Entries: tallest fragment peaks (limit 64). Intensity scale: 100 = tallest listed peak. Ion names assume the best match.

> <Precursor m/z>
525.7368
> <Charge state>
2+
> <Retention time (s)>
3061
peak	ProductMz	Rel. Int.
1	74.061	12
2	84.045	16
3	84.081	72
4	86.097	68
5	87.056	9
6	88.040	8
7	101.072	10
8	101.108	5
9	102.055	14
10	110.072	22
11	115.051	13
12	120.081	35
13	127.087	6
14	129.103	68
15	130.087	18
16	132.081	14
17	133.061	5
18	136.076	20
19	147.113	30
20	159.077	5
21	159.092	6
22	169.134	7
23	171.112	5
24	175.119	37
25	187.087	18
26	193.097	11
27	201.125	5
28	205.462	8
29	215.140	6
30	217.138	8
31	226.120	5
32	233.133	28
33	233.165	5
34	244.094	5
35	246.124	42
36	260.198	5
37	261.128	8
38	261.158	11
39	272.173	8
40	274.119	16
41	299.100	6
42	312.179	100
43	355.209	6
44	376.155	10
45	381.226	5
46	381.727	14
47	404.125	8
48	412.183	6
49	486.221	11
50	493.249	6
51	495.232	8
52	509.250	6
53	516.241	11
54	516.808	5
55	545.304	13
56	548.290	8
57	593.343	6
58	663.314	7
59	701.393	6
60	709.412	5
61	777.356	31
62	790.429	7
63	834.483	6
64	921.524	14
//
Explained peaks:
y1 +K: 147.11
y2 +N: 261.16
y4 +C(+71.04)L: 548.29
y5 +D: 663.31
y6 +N: 777.36
b2 +SW: 274.12
y1-H2O: 129.10
y1-NH3: 130.09
a2: 246.12
NDC(+71.04) internal: 404.13
imm(K-NH3): 84.08
imm(L/I): 86.10
imm(N): 87.06
imm(D): 88.04
imm(K): 101.11
imm(W): 159.09
ID: SWNDC(+71.04)LNK
Conf.: 0.75
Alternative assignments: another sequence or form (prob. 0.25)
Precursor neutral mass: 1049.459 Da

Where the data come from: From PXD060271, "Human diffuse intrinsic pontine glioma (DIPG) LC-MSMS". Source organism: Homo sapiens. Sample conditions: material: cells; extract: anti-Flag immunoprecipitation. Proteolysis was carried out with trypsin. The instrument in this experiment was Q Exactive HF; ions were fragmented by HCD.